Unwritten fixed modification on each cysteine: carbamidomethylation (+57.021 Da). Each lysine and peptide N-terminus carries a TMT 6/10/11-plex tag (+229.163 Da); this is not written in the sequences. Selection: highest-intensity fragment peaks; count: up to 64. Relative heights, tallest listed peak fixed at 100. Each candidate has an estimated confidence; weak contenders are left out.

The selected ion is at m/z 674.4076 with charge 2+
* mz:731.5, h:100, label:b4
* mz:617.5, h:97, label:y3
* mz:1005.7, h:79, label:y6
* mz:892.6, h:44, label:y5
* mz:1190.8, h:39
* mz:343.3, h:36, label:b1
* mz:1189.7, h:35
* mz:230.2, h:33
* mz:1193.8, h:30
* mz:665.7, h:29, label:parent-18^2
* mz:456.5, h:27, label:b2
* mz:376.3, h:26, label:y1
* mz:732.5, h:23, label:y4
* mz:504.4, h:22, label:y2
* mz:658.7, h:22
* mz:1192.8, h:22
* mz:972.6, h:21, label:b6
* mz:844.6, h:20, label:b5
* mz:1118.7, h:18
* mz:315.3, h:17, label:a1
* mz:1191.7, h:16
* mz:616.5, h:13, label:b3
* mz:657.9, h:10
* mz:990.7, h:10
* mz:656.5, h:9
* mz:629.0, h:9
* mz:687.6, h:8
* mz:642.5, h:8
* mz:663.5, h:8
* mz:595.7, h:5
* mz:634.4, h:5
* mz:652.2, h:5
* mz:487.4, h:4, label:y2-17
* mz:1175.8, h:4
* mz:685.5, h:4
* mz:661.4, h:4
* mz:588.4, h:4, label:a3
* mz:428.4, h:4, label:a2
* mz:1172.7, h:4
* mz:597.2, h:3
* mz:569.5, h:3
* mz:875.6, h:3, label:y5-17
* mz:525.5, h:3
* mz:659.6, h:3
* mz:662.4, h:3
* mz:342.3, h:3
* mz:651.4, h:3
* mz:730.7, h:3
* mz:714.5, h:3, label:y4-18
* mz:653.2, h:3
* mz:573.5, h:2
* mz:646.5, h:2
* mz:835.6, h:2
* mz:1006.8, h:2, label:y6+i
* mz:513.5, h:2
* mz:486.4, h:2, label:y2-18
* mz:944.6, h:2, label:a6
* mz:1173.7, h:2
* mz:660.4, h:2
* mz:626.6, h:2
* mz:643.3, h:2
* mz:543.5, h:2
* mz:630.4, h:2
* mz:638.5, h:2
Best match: ILCDIQK, 99%
Modified residues: only the fixed ones
Molecular formula: C54[13C]8H108N12[15N]2O16S
Precursor error: +0.7 ppm
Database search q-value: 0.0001
Protein: Kinetochore-associated protein 1 (KNTC1, P50748)
Precursor neutral mass: 1346.801 Da
Order taken from the database: none

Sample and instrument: Source species: Homo sapiens. The sample: run type: fraction series; strain: Jurkat; material: cells; health: T-cell acute lymphoblastic leukemia cell line; time: 4 hours; tmt channels: vehicle (DMSO) x3, ALV1 1 µM, ALV2 1 µM; fraction: 14. Digestion was done with trypsin. Tandem mass spectra were obtained on Orbitrap Fusion Lumos by means of CID fragmentation. Fragment tolerance: 0.5 m/z.